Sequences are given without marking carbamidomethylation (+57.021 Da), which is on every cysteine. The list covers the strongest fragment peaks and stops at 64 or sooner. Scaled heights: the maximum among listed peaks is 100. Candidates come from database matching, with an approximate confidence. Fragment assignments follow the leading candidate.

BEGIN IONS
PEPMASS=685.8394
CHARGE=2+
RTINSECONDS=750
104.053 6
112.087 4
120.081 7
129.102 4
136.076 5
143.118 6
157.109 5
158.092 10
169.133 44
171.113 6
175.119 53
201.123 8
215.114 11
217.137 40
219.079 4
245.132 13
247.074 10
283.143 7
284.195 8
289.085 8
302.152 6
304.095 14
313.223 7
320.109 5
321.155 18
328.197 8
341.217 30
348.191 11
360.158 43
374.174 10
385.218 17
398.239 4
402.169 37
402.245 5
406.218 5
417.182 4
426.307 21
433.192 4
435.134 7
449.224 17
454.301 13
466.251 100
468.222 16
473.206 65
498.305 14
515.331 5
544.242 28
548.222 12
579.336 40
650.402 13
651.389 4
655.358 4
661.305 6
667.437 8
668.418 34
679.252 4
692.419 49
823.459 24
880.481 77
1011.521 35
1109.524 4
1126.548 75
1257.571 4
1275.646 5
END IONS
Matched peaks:
- y1, 175.119
- y4, 466.251
- y5, 579.336
- y6, 692.419
- y7, 823.459
- y8, 880.481
- y9, 1011.521
- y10, 1126.548
- b2, 245.132
- b3, 360.158
- b5, 548.222
- y1-H2O, 157.109
- y1-NH3, 158.092
- y4-NH3, 449.224
- y10-NH3, 1109.524
- a2, 217.137
- int MD-CO, 219.079
- int MD, 247.074
- int GML, 302.152
- int DMG, 304.095
- int MGM, 320.109
- int MGML, 433.192
- int MDMG, 435.134
- imm. M, 104.053
- imm. R-NH3, 112.087
Ranked matches:
1) LMDMGMLLPGHR | 99%
Monoisotopic mass: 1369.6669 Da
Matched intensity: 56%
Observed mass: 1369.664 Da
Residues the ladder does not order: L1-M2, P9-H11

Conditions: Digest: trypsin. Run on Orbitrap Fusion Lumos.